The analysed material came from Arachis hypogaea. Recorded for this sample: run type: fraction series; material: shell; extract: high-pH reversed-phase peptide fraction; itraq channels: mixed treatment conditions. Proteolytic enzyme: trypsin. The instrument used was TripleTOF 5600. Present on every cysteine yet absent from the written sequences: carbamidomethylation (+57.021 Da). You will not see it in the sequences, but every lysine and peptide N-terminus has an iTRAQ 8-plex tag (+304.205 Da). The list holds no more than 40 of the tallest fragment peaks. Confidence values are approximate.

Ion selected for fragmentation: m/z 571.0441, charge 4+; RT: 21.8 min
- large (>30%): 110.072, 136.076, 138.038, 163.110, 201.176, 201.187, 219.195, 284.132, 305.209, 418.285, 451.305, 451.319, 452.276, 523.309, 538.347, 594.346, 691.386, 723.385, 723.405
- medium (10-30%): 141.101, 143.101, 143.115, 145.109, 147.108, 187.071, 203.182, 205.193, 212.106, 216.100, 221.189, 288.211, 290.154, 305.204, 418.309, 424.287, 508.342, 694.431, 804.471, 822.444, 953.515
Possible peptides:
- FAAEVSQYQTQGESK 0.99
Modifications: only the fixed ones; Calculated mass: 2280.1847 Da; Mass error: -16.4 ppm; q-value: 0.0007; Protein: Acyl-coenzyme A oxidase (Ahy_A03g015158, A0A445DZS7); Location: 544-558; Protein's organism: Arachis hypogaea; Precursor neutral mass: 2280.147 Da; Order not shown by the fragments: S6-Q9, T10-E13
Annotation: imm(Y) = 136.076 | whole tag = 305.209 | a1 = 424.287 | y1 = 451.319 | b1 = 452.276 | b2 = 523.309 | y2 = 538.347 | b3 = 594.346 | b4 = 723.405 | b5-H2O = 804.471 | b5 = 822.444 | y6 = 953.515